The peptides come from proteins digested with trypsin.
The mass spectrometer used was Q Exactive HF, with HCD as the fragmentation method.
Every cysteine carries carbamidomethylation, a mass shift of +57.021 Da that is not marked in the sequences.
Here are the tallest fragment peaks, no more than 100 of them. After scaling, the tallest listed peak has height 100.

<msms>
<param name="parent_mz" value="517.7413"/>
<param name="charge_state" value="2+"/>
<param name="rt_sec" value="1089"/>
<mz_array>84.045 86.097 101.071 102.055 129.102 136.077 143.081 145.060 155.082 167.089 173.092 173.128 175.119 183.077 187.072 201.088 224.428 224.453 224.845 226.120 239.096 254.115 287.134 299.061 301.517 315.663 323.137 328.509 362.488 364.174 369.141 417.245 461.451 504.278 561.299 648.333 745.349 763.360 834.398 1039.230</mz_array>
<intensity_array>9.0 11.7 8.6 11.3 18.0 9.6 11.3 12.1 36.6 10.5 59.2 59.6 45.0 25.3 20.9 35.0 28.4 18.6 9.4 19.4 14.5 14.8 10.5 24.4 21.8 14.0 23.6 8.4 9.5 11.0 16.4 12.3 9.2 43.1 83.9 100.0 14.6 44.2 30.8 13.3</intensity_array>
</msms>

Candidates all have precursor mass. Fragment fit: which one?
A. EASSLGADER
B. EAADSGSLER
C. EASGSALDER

Answer: B
Matching b and y ions: 3 for A, 8 for B and 3 for C.

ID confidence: firm, 99%
Matched peaks:
* 648.333 = y6
* 561.299 = y5
* 173.092 = a2
* 175.119 = y1
* 763.360 = y7
* 504.278 = y4
* 201.088 = b2
* 834.398 = y8
* 183.077 = b2-H2O
* 187.072 = int AD
* 369.141 = b4-H2O
* 254.115 = b3-H2O
* 745.349 = y7-H2O
* 315.663 = y6-H2O++
* 417.245 = y3
* 145.060 = int SG
* 86.097 = L/I immonium
* 143.081 = int AA
* 102.055 = a1
* 287.134 = y2-NH3
* 84.045 = E-H2O immonium